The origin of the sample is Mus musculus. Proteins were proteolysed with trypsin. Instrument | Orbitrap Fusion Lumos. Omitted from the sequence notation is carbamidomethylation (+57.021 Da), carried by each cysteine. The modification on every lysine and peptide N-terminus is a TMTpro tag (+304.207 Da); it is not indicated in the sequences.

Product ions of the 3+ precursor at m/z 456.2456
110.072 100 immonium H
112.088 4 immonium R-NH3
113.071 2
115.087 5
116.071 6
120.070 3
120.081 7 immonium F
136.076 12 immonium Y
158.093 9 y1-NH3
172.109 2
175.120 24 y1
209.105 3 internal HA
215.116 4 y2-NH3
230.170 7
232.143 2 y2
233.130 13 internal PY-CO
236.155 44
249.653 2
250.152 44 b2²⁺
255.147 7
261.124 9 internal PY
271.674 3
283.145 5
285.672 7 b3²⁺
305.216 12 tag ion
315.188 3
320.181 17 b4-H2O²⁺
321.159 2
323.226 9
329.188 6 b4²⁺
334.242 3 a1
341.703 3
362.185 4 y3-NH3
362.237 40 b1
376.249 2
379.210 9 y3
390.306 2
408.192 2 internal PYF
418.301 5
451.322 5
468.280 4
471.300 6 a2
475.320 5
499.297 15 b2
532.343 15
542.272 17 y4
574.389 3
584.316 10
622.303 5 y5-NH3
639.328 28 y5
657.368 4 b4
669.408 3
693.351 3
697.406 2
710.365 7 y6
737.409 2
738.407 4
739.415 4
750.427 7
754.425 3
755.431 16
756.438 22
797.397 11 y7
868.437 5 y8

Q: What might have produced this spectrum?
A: GHASAPYFGR
Posterior probability: 99%

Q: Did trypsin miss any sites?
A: There are none.

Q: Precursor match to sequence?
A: The theoretical m/z is 456.2444, which gives an error of +2.6 ppm.